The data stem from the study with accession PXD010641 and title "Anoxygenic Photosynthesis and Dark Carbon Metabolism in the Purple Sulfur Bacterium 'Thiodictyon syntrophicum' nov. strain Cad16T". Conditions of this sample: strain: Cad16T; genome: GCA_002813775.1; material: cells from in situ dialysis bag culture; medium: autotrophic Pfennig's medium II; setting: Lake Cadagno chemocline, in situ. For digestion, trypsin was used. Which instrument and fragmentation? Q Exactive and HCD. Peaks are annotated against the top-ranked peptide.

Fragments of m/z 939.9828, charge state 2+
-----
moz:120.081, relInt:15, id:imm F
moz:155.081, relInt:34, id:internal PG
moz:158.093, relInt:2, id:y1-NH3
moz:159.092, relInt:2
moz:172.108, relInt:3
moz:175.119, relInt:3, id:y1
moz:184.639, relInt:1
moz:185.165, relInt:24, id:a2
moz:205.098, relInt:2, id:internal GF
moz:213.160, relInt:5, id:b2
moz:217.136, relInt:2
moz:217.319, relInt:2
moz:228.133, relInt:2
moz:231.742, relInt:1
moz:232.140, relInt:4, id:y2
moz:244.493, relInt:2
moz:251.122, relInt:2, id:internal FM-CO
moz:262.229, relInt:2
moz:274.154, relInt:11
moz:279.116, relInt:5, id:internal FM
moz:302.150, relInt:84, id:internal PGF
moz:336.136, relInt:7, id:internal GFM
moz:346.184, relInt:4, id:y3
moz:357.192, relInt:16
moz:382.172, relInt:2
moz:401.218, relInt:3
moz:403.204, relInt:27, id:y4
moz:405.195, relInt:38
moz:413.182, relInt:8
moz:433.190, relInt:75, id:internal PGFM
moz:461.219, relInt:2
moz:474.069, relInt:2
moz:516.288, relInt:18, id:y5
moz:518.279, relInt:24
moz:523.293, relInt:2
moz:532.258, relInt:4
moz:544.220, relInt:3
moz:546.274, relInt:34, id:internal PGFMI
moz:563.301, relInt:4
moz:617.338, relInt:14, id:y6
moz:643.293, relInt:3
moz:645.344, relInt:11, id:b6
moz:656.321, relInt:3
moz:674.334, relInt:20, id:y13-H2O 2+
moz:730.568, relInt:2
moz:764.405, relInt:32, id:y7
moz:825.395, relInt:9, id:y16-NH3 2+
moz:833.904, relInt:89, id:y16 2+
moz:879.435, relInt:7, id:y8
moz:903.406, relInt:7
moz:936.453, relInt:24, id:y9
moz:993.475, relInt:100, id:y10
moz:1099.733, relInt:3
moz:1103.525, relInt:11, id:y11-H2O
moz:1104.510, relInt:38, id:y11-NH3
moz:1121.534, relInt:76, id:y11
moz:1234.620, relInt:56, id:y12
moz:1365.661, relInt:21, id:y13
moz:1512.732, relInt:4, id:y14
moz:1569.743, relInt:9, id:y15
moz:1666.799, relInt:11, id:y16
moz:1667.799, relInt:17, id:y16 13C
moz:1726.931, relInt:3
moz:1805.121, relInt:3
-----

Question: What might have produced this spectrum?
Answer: VIPGFMIQGGDFTLGNGR, probability 99%

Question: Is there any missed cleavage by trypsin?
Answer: No missed cleavages.